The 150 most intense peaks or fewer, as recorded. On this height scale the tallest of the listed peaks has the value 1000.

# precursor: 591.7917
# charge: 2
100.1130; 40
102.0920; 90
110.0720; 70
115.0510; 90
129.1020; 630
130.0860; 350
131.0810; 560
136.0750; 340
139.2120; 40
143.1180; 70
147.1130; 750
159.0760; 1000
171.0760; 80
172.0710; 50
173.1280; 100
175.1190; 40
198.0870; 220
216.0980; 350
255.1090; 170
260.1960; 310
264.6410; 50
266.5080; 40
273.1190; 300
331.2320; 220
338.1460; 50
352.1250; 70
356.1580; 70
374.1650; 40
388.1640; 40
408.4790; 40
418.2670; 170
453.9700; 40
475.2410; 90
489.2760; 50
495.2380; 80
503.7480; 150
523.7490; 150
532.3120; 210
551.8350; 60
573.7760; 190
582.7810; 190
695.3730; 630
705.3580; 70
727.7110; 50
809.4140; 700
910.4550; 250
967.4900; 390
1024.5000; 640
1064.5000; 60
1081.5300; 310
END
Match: TGGGTNYNSALK
Chance of being right: 99%
Not ruled out: none in contention
PTMs: none
Mass error: +1.0 ppm
Share of listed intensity explained: 86%
Backbone bonds with an ion: 11 of 11
Specificity: one end was not made by the enzyme
Residues whose order the peaks leave open: none
Explained peaks:
m/z 115.0510: GG internal
m/z 129.1020: y1-18
m/z 130.0860: y1-17
m/z 131.0810: a2
m/z 136.0750: immonium Y
m/z 147.1130: y1
m/z 159.0760: b2
m/z 172.0710: GGG internal
m/z 198.0870: b3-18
m/z 216.0980: b3
m/z 255.1090: b4-18
m/z 260.1960: y2
m/z 273.1190: b4
m/z 331.2320: y3
m/z 356.1580: b5-18
m/z 374.1650: b5
m/z 418.2670: y4
m/z 475.2410: y9-18(2+)
m/z 503.7480: y10-18(2+)
m/z 532.3120: y5
m/z 582.7810: parent-18(2+)
m/z 695.3730: y6
m/z 809.4140: y7
m/z 910.4550: y8
m/z 967.4900: y9
m/z 1024.5000: y10
m/z 1064.5000: y11-17
m/z 1081.5300: y11

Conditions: The sample material stems from Mus musculus. Experimental condition: material: brain. Proteins were subjected to digestion with trypsin. These spectra were measured on Q Exactive.